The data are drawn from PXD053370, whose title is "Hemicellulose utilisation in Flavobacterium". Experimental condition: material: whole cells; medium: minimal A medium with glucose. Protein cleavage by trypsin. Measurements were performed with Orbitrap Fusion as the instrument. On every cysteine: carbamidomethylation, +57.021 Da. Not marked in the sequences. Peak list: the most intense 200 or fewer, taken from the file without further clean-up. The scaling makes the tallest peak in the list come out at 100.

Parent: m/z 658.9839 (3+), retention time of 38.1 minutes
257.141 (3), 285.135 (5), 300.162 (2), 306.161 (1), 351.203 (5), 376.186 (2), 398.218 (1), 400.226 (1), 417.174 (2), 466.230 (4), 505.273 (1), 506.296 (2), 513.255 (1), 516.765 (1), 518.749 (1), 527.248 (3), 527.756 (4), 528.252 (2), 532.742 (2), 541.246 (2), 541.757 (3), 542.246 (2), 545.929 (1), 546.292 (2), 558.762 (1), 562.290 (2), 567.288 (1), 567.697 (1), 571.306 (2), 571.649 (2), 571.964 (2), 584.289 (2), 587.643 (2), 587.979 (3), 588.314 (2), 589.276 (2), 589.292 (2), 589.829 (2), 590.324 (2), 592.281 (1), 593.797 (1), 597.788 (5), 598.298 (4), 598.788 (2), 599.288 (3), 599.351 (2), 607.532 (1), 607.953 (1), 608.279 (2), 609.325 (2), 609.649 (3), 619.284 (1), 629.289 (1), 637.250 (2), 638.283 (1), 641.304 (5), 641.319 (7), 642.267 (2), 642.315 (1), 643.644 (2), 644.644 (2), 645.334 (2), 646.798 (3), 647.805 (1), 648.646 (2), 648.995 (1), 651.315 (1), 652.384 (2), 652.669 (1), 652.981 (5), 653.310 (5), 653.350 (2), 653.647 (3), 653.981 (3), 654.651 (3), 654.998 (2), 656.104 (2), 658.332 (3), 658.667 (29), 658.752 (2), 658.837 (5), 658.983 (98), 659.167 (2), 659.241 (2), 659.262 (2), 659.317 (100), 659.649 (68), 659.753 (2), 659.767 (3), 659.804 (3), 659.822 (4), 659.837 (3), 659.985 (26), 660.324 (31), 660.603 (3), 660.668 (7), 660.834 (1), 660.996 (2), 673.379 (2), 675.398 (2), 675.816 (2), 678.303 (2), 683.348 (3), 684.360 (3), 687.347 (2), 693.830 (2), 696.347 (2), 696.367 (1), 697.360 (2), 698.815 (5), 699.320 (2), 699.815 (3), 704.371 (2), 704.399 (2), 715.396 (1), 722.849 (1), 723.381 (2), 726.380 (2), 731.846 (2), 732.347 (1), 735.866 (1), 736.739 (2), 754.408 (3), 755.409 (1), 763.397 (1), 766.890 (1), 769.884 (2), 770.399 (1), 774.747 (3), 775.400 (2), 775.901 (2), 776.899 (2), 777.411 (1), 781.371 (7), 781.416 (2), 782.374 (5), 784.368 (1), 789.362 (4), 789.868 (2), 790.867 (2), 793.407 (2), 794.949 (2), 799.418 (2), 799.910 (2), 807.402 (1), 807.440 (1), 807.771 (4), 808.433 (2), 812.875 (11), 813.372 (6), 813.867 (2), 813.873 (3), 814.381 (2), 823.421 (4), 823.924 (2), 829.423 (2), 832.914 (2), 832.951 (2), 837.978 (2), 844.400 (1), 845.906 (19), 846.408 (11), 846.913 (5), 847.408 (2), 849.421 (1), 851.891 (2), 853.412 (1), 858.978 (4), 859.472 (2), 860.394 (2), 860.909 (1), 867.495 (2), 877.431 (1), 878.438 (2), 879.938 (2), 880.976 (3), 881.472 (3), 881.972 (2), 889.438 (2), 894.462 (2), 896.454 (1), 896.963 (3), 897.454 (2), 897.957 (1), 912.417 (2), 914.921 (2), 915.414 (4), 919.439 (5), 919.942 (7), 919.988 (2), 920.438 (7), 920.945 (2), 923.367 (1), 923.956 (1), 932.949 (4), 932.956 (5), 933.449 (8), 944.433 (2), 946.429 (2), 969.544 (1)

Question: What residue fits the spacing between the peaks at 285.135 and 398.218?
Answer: Subtraction gives 113.083, which matches the residue mass of leucine or isoleucine (L/I) (113.084).

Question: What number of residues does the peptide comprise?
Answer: The peptide is 17 residues long.

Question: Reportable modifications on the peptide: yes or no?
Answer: No, nothing to report.

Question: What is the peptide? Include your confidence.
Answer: HFLDAVCTHISDIDFGK
Conf.: 0.99
Other candidates: none

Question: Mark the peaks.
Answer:
257.141,a2+
285.135,b2+
351.203,y3+
376.186,int(FLD)
398.218,b3+
466.230,y4+
541.246,b9++
562.290,y5-NH3+
584.289,b5+
597.788,b10++
638.283,y11-NH3++
641.304,b11++
646.798,y11++
652.981,precursor-H2O+++
653.310,precursor-H2O+++ isotope
653.647,precursor-H2O+++ 2nd isotope
653.981,precursor-H2O+++ 3rd isotope
658.983,precursor+++
683.348,b6+
698.815,b12++
699.320,b12++ isotope
722.849,y13-H2O++
731.846,y13++
732.347,y13++ isotope
781.371,y7+
782.374,y7+ isotope
789.362,y14++
789.868,y14++ isotope
812.875,b14++
813.372,b14++ isotope
813.867,b14++ 2nd isotope
813.873,b14++ 2nd isotope
814.381,b14++ 3rd isotope
845.906,y15++
846.408,y15++ isotope
846.913,y15++ 2nd isotope
847.408,y15++ 3rd isotope
877.431,y8-NH3+
894.462,y8+
914.921,b16++
919.439,y16++
919.942,y16++ isotope
920.438,y16++ 2nd isotope
920.945,y16++ 3rd isotope
944.433,b8+

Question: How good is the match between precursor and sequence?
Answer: We calculate m/z 658.9841, so the error is -0.3 ppm.

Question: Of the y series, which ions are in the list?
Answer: y3, y4, y7, y8, y11, y13, y14, y15 and y16.

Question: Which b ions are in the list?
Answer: b2, b3, b5, b6, b8, b9, b10, b11, b12, b14 and b16.